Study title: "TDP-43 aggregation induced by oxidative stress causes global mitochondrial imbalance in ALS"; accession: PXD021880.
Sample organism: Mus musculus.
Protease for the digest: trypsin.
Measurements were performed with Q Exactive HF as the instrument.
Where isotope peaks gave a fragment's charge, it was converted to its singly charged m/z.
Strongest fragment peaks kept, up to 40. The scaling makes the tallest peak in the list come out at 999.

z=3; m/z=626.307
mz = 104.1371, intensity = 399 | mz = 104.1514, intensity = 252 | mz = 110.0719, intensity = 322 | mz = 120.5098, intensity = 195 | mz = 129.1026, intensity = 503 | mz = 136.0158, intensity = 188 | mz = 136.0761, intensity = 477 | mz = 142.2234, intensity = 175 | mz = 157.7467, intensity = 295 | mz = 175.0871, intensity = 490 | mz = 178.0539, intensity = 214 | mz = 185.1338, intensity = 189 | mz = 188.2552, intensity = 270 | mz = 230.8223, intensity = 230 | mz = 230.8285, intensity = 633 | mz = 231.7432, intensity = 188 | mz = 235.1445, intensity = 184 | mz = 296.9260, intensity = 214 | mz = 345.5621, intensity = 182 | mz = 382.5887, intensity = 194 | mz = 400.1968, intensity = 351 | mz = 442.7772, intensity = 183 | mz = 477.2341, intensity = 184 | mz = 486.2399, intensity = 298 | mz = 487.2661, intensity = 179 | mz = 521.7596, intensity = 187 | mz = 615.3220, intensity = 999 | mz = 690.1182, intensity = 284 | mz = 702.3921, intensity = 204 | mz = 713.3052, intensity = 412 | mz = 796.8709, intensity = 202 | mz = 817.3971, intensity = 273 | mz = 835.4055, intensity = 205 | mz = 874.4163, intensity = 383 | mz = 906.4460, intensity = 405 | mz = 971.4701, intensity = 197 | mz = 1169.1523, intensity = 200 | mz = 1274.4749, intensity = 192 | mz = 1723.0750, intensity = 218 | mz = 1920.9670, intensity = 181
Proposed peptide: GAVEAAHQAAPGW(ox)GAQSPR
Confidence in the match: about even
Labelled peaks:
mz,ion
615.3220,y6
906.4460,b10
874.4163,y8
400.1968,y7-H2O++
110.0719,imm. H
486.2399,y9++
817.3971,y7
835.4055,b9
971.4701,y9
521.7596,y10++
477.2341,y9-H2O++
487.2661,y4